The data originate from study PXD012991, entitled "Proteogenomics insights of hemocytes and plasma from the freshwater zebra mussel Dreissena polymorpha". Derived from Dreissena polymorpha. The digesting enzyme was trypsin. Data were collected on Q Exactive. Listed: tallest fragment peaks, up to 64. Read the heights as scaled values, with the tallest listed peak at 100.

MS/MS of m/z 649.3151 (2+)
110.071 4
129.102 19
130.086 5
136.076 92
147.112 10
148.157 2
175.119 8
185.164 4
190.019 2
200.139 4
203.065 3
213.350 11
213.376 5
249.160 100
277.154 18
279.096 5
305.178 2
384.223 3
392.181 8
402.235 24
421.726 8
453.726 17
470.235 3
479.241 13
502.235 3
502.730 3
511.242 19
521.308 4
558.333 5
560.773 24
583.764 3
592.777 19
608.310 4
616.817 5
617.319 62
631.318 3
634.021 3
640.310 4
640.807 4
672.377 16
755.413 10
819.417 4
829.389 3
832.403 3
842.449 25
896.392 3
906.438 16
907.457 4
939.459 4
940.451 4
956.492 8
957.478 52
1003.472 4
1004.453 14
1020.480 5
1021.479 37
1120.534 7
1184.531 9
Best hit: LYN[Deamidated]SM[Oxidation]NRPGTK (99%)
PTMs: deamidation on N3 and oxidation on M5
Molecular formula: C54H88N16O19S
Matched intensity: 80%
Bond coverage: 9 of 10
Protein match: Annexin (DPMN_098065, A0A9D4R6A9)
Species: Dreissena polymorpha
Measured neutral mass: 1296.616 Da
Ions assigned: y1+ = 147.112, y3+ = 305.178, y4+ = 402.235, y5+ = 558.333, y6+ = 672.377, y7+ = 819.417, y8+ = 906.438, y8++ = 453.726, y9+ = 1021.479, y9++ = 511.242, y10+ = 1184.531, y10++ = 592.777, b2+ = 277.154, b3+ = 392.181, b7+ = 896.392, y1-H2O+ = 129.102, y1-NH3+ = 130.086, y4-H2O+ = 384.223, y7-CH4SO+ = 755.413, y8-CH4SO+ = 842.449, y8-CH4SO++ = 421.726, y9-CH4SO+ = 957.478, y9-H2O+ = 1003.472, y9-NH3+ = 1004.453, y9-CH4SO++ = 479.241, y9-H2O++ = 502.235, y9-NH3++ = 502.730, y10-CH4SO+ = 1120.534, y10-CH4SO++ = 560.773, y10-H2O++ = 583.764, a2+ = 249.160, parent-H2O++ = 640.310, parent-NH3++ = 640.807, int(N[Deamidated]S) = 203.065, int(YN[Deamidated]) = 279.096, imm. Y = 136.076